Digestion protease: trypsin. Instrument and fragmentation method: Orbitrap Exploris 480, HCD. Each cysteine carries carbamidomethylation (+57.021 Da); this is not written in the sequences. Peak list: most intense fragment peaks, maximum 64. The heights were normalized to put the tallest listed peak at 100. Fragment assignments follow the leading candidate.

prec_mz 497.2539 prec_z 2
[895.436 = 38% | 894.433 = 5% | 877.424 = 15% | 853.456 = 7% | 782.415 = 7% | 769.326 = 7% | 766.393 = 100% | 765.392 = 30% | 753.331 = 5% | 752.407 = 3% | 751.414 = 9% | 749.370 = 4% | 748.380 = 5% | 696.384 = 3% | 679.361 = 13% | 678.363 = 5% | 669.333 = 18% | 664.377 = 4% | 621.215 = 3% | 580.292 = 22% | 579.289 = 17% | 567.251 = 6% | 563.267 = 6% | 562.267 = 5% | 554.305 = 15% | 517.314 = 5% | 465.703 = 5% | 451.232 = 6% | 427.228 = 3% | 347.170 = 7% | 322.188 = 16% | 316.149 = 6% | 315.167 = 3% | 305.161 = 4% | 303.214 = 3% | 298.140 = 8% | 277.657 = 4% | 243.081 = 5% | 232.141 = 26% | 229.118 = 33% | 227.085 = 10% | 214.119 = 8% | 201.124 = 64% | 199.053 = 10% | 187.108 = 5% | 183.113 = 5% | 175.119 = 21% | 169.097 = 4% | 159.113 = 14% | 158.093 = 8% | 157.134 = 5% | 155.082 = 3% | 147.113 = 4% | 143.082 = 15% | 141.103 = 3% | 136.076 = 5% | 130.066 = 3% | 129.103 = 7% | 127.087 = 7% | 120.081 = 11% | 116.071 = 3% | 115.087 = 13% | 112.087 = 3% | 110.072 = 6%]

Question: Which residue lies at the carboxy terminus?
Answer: Arginine (R).

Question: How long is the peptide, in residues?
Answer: The peptide is 8 residues long.

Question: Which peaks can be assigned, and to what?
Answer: [(112.087, "immonium R-NH3"), (120.081, "immonium F"), (158.093, "y1-NH3"), (175.119, "y1"), (201.124, "a2"), (229.118, "b2"), (298.140, "b3-H2O"), (305.161, "y2-NH3"), (315.167, "int(SVQ)"), (316.149, "b3"), (322.188, "y2"), (451.232, "y3"), (562.267, "y4-NH3"), (579.289, "y4"), (678.363, "y5"), (765.392, "y6"), (894.433, "y7")]

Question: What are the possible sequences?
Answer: VESVQEFR (0.99)

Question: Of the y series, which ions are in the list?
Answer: y1, y2, y3, y4, y5, y6 and y7.